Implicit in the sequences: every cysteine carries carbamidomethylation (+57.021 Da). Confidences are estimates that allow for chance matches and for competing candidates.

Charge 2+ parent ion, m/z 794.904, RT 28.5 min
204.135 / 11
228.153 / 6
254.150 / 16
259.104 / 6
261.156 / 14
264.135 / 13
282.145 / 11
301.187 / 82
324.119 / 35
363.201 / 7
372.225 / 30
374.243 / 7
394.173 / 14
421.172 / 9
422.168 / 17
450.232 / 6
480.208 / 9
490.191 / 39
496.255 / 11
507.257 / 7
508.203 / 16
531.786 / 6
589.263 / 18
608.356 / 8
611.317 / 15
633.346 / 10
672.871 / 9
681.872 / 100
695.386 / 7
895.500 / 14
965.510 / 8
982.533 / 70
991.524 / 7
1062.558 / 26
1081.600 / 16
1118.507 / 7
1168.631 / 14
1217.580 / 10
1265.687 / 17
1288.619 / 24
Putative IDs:
1. [Gln->pyro-Glu]-QDPPSVSVTSHVAPGK (prob. 99%)
Formula: C69H109N19O24
Calculated mass: 1587.7893 Da
Matched intensity: 78%
Species: Equus caballus
Observed mass: 1587.793 Da
Fragment assignments: 204.14 is y2 | 264.14 is internal PPS-H2O | 282.15 is internal PPS | 301.19 is y3 | 324.12 is b3 | 372.23 is y4 | 421.17 is b4 | 480.21 is a5 | 490.19 is b5-H2O | 508.20 is b5 | 589.26 is b6-H2O | 608.36 is y6 | 633.35 is y13 2+ | 672.87 is y14-H2O 2+ | 681.87 is y14 2+ | 695.39 is y7 | 895.50 is y9 | 965.51 is y10-NH3 | 982.53 is y10 | 1081.60 is y11 | 1118.51 is b11 | 1168.63 is y12 | 1217.58 is b12 | 1265.69 is y13 | 1288.62 is b13

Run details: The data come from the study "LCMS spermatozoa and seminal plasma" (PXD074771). This one is from Equus caballus. enzyme=trypsin. Fragmentation by HCD; spectra measured on Q Exactive HF.